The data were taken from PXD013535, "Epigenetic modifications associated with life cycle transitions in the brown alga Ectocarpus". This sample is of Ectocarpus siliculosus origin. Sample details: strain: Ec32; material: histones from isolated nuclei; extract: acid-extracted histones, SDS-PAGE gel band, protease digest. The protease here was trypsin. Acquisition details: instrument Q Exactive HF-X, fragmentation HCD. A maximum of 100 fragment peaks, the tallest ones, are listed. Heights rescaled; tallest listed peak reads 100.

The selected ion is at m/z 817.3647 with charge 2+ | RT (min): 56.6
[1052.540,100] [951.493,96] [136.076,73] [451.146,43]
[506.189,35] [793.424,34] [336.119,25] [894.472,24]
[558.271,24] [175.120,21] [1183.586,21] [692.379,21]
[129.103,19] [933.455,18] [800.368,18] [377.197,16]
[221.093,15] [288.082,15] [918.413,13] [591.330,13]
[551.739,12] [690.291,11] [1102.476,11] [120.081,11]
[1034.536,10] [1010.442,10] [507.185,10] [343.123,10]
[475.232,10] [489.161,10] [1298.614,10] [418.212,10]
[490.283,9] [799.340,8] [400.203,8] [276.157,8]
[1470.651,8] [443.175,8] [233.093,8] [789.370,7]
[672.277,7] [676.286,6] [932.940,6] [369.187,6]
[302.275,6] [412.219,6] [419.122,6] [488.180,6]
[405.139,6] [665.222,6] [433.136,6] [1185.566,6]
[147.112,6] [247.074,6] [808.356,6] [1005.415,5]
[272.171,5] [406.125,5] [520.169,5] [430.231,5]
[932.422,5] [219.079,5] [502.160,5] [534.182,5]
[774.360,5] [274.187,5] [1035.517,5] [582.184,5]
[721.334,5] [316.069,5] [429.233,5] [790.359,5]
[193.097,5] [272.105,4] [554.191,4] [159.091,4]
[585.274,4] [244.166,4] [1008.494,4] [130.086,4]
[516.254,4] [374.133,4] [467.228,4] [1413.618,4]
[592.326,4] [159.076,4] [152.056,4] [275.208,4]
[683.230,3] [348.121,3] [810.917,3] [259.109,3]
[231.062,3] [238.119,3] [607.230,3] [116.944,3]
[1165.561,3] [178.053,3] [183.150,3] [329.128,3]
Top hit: YGDDMTGTTTTLCVR - 0.99
Modified residues: none | Elemental formula: C66H108N18O26S2 | Calculated monoisotopic mass: 1632.7124 Da | Mass error: +1.5 ppm | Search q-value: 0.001 | Protein: ferredoxin--NADP(+) reductase (Esi_0112_0005, D8LCX8) | Location: 168-182 | Measured neutral mass: 1632.715 Da | Order not fixed by the main ion series: none
Peak labels: 175.120 (y1 +R) | 274.187 (y2 +V) | 377.197 (y3 +C) | 490.283 (y4 +L) | 591.330 (y5 +T) | 692.379 (y6 +T) | 793.424 (y7 +T) | 894.472 (y8 +T) | 951.493 (y9 +G) | 1052.540 (y10 +T) | 1183.586 (y11 +M) | 1298.614 (y12 +D) | 1413.618 (y13 +D) | 1470.651 (y14 +G) | 221.093 (b2 +YG) | 336.119 (b3 +D) | 451.146 (b4 +D) | 582.184 (b5 +M) | 683.230 (b6 +T) | 1034.536 (y10-H2O) | 1035.517 (y10-NH3) | 1165.561 (y11-H2O) | 433.136 (b4-H2O) | 665.222 (b6-H2O) | 193.097 (a2) | 554.191 (a5) | 808.356 (p-H2O 2+) | 159.076 (int(TG)) | 219.079 (int(DM-CO)) | 231.062 (int(DD)) | 247.074 (int(DM)) | 288.082 (int(GDD)) | 348.121 (int(DMT)) | 419.122 (int(GDDM)) | 136.076 (imm(Y))